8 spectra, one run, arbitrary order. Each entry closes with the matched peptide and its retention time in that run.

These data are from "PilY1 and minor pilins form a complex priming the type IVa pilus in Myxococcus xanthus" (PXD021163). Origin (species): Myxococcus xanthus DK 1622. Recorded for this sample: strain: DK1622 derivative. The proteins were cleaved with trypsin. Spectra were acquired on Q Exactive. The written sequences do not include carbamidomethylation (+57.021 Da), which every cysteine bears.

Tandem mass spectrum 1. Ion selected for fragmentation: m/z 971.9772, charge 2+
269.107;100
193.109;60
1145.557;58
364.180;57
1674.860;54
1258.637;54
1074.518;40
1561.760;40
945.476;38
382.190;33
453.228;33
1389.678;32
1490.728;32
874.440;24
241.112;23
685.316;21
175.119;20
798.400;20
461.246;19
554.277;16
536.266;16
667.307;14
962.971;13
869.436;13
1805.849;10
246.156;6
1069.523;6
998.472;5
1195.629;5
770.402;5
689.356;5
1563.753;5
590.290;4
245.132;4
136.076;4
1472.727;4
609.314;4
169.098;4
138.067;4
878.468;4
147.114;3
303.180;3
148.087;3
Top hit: HMLATMLAEAGQVESAQR
How sure: firm
Fragment matches:
175.119,y1
303.180,y2
461.246,y4
590.290,y5
689.356,y6
874.440,y8
945.476,y9
1074.518,y10
1145.557,y11
1258.637,y12
1389.678,y13
1490.728,y14
1561.760,y15
1674.860,y16
269.107,b2
382.190,b3
453.228,b4
554.277,b5
685.316,b6
798.400,b7
869.436,b8
998.472,b9
1069.523,b10
1472.727,y14-H2O
364.180,b3-H2O
536.266,b5-H2O
667.307,b6-H2O
241.112,a2
770.402,a7
962.971,precursor-H2O++
245.132,int. ML
RT: 67.9 min

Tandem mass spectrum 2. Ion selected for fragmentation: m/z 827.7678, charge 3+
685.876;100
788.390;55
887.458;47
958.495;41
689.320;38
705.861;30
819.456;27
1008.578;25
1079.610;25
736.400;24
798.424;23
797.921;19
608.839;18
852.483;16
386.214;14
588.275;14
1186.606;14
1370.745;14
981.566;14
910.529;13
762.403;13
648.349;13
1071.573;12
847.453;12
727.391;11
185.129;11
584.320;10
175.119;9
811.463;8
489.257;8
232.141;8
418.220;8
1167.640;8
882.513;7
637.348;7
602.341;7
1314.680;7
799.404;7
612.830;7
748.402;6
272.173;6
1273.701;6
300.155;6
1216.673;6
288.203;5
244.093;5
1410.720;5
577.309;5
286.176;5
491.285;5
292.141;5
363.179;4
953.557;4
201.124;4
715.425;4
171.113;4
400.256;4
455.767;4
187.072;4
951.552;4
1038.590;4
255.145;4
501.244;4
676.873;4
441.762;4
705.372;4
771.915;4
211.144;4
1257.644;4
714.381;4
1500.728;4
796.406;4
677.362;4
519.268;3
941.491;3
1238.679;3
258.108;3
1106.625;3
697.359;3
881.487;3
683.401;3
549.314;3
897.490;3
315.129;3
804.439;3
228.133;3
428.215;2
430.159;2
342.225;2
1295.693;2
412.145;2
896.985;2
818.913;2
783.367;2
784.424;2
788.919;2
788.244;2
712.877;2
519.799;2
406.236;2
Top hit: GKRPLMGAVAGEGADLAVVTSDNPR
How sure: firm
Fragment matches:
175.119,y1
272.173,y2
386.214,y3
501.244,y4
588.275,y5
689.320,y6
788.390,y7
887.458,y8
958.495,y9
1071.573,y10
1186.606,y11
1257.644,y12
1314.680,y13
1500.728,y15
342.225,b3
683.401,b6
811.463,b8
406.236,b8++
910.529,b9
455.767,b9++
981.566,b10
491.285,b10++
1038.590,b11
519.799,b11++
1167.640,b12
584.320,b12++
612.830,b13++
1295.693,b14
648.349,b14++
1410.720,b15
705.861,b15++
762.403,b16++
797.921,b17++
847.453,b18++
896.985,b19++
255.145,y2-NH3
788.919,b17-H2O++
171.113,int. AV
185.129,int. LA
187.072,int. GE
201.124,int. VT
211.144,int. PL
228.133,int. GAV
244.093,int. GEG
258.108,int. AGE
300.155,int. ADL
315.129,int. AGEG
798.424,b17++ M+1
897.490,b19++ M+1
RT: 54.4 min

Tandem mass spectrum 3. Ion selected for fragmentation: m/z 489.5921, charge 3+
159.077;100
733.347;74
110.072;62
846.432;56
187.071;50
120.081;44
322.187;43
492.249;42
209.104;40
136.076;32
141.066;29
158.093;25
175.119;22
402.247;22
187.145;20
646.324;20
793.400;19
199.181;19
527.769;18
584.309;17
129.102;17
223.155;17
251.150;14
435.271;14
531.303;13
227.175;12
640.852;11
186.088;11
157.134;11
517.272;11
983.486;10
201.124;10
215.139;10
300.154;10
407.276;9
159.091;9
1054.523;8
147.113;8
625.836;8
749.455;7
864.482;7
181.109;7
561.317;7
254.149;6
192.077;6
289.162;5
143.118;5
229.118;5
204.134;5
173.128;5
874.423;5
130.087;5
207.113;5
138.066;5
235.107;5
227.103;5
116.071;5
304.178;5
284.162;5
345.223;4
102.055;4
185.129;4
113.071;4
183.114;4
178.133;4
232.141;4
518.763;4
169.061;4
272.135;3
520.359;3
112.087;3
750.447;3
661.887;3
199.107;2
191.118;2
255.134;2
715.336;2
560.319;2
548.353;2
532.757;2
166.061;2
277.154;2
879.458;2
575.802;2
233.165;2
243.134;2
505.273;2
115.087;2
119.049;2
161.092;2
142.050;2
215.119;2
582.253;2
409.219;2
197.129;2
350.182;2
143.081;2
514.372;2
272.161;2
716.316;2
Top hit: DALLAHISEDLNR
How sure: firm
Fragment matches:
175.119,y1
289.162,y2
402.247,y3
517.272,y4
733.347,y6
846.432,y7
983.486,y8
492.249,y8++
1054.523,y9
527.769,y9++
584.309,y10++
640.852,y11++
187.071,b2
300.154,b3
158.093,y1-NH3
272.135,y2-NH3
715.336,y6-H2O
716.316,y6-NH3
518.763,y9-H2O++
575.802,y10-NH3++
169.061,b2-H2O
159.077,a2
272.161,a3
157.134,int. AL-CO
173.128,int. IS-CO
181.109,int. AH-CO
183.114,int. IS-H2O
185.129,int. AL
199.181,int. LL-CO
201.124,int. IS
209.104,int. AH
223.155,int. HI-CO
227.175,int. LL
229.118,int. DL
251.150,int. HI
322.187,int. LAH
409.219,int. AHIS
435.271,int. LLAH
102.055,imm. E
110.072,imm. H
112.087,imm. R-NH3
RT: 66.9 min

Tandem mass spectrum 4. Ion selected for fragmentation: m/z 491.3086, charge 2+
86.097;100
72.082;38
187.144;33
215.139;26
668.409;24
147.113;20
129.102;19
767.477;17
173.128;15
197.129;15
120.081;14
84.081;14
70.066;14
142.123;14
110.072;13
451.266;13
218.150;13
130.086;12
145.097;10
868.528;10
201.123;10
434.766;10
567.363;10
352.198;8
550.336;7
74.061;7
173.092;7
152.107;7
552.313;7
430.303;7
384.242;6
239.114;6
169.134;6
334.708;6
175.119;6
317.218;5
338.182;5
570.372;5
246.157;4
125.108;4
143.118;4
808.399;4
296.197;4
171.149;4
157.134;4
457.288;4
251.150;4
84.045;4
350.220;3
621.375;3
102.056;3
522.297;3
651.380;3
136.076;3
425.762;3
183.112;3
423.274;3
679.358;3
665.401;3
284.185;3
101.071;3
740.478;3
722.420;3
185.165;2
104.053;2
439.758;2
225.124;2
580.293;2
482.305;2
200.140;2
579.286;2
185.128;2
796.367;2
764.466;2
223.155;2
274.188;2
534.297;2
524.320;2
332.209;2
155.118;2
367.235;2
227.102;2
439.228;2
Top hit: LTVTHLVAK
How sure: firm
Fragment matches:
147.113,y1
218.150,y2
317.218,y3
430.303,y4
567.363,y5
284.185,y5++
668.409,y6
334.708,y6++
767.477,y7
384.242,y7++
868.528,y8
434.766,y8++
215.139,b2
552.313,b5
665.401,b6
764.466,b7
129.102,y1-H2O
130.086,y1-NH3
200.140,y2-H2O
201.123,y2-NH3
550.336,y5-NH3
651.380,y6-NH3
425.762,y8-H2O++
197.129,b2-H2O
296.197,b3-H2O
187.144,a2
524.320,a5
482.305,precursor-H2O++
223.155,int. HL-CO
239.114,int. TH
251.150,int. HL
338.182,int. VTH
350.220,int. HLV
352.198,int. THL
439.228,int. TVTH
451.266,int. VTHL
72.082,imm. V
74.061,imm. T
84.081,imm. K-NH3
86.097,imm. L/I
110.072,imm. H
RT: 29.8 min

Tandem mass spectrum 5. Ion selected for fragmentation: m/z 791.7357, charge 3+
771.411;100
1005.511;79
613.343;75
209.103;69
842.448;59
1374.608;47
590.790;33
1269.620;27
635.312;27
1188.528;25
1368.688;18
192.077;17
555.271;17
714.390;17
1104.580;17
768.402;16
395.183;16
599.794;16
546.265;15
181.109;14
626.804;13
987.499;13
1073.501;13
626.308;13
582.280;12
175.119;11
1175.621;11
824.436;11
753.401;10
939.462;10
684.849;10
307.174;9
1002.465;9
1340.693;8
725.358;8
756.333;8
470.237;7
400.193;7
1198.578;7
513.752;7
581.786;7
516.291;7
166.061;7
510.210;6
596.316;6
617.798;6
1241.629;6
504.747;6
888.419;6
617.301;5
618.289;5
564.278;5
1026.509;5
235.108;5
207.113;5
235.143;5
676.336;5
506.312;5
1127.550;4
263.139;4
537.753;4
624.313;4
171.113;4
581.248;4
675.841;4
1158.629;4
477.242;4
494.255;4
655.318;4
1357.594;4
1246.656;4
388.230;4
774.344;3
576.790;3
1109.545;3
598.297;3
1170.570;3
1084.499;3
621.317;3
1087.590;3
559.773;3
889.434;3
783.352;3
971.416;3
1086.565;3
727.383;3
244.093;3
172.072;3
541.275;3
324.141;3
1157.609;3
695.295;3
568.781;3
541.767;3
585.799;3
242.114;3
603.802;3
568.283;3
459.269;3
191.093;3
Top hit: NERPTGIGNSTAAVYAGTPGAGGVR
How sure: firm
Fragment matches:
175.119,y1
388.230,y4
459.269,y5
516.291,y6
613.343,y7
307.174,y7++
714.390,y8
771.411,y9
842.448,y10
1005.511,y11
1104.580,y12
1175.621,y13
1246.656,y14
987.499,y22++
244.093,b2
400.193,b3
598.297,b5
655.318,b6
768.402,b7
939.462,b9
470.237,b9++
513.752,b10++
1127.550,b11
564.278,b11++
1198.578,b12
599.794,b12++
1269.620,b13
635.312,b13++
1368.688,b14
684.849,b14++
596.316,y7-NH3
753.401,y9-H2O
824.436,y10-H2O
494.255,y11-H2O++
1086.565,y12-H2O
1157.609,y13-H2O
504.747,b10-H2O++
1109.545,b11-H2O
555.271,b11-H2O++
590.790,b12-H2O++
626.308,b13-H2O++
626.804,b13-NH3++
675.841,b14-H2O++
676.336,b14-NH3++
1241.629,a13
1340.693,a14
171.113,int. GI
172.072,int. GN
207.113,int. YA-CO
235.108,int. YA
235.143,int. VY-CO
263.139,int. VY
RT: 40.5 min

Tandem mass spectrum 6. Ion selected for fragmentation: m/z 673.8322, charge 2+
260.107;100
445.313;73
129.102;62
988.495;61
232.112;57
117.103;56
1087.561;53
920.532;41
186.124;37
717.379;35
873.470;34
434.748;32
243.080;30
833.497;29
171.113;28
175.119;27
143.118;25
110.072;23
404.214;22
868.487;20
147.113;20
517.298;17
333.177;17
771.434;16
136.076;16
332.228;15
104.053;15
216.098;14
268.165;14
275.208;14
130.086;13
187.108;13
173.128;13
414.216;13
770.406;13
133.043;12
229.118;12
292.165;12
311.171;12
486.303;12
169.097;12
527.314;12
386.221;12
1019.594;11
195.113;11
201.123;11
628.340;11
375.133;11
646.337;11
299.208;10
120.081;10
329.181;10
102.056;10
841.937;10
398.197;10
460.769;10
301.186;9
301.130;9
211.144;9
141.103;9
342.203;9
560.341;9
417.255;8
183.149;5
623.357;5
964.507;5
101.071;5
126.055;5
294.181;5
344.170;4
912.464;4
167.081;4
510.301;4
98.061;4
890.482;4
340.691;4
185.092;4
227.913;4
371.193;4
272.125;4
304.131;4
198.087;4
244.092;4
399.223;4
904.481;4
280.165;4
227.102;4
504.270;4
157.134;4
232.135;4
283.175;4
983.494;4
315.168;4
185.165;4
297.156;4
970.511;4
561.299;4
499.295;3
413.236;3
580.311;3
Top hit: VCVDGVAEIAGEK
How sure: firm
Fragment matches:
147.113,y1
333.177,y3
404.214,y4
517.298,y5
646.337,y6
717.379,y7
873.470,y9
988.495,y10
1087.561,y11
260.107,b2
129.102,y1-H2O
130.086,y1-NH3
315.168,y3-H2O
232.112,a2
272.125,int. VDG
371.193,int. VDGV
375.133,int. CVD
102.056,imm. E
133.043,imm. C(cam)
RT: 46.7 min

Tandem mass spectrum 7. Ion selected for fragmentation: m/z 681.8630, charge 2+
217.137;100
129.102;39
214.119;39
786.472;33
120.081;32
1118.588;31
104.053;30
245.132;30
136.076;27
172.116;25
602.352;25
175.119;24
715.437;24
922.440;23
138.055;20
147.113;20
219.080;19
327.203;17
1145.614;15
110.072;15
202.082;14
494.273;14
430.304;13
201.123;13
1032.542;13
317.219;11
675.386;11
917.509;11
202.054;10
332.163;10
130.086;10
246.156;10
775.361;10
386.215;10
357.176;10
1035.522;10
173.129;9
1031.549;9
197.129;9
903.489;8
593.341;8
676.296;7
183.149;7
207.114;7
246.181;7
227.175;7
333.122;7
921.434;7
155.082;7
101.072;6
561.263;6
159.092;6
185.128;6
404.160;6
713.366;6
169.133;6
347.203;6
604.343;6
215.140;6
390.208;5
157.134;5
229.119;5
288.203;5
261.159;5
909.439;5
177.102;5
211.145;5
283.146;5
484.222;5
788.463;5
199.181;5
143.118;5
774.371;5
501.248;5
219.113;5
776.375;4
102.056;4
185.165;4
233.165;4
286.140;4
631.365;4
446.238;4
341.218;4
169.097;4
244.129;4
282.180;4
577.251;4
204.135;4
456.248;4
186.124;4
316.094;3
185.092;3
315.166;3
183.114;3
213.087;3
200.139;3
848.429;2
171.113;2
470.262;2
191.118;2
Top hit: MLSNMALGDIAVK
How sure: firm
Fragment matches:
147.113,y1
246.181,y2
317.219,y3
430.304,y4
602.352,y6
715.437,y7
786.472,y8
917.509,y9
1031.549,y10
1118.588,y11
245.132,b2
332.163,b3
577.251,b5
129.102,y1-H2O
130.086,y1-NH3
217.137,a2
286.140,int. LGD
315.166,int. LSN
333.122,int. SNM
357.176,int. ALGD
404.160,int. SNMA
104.053,imm. M
RT: 69.0 min

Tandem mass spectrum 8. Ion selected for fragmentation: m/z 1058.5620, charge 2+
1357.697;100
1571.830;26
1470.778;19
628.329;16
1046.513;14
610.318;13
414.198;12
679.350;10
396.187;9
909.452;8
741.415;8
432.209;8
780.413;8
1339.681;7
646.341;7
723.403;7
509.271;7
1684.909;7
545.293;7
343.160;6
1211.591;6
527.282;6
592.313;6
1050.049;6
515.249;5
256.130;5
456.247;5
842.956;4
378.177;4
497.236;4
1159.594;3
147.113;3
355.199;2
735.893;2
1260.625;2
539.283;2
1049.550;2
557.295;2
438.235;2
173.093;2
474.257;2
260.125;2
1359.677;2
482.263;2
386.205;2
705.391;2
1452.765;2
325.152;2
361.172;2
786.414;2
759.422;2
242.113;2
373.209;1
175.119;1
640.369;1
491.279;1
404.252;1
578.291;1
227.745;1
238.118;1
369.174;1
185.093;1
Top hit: ATTSALTLPTLHESTTSSGLK
How sure: firm
Fragment matches:
147.113,y1
404.252,y4
491.279,y5
780.413,y8
909.452,y9
1046.513,y10
1159.594,y11
1357.697,y13
679.350,y13++
1470.778,y14
735.893,y14++
1571.830,y15
786.414,y15++
1684.909,y16
842.956,y16++
173.093,b2
361.172,b4
432.209,b5
545.293,b6
646.341,b7
759.422,b8
474.257,y5-NH3
515.249,y10-NH3++
1339.681,y13-H2O
1452.765,y14-H2O
256.130,b3-H2O
343.160,b4-H2O
414.198,b5-H2O
527.282,b6-H2O
628.329,b7-H2O
741.415,b8-H2O
1049.550,precursor-H2O++
1050.049,precursor-NH3++
242.113,int. TSA-H2O
260.125,int. TSA
373.209,int. TSAL
578.291,int. PTLHE
RT: 57.6 min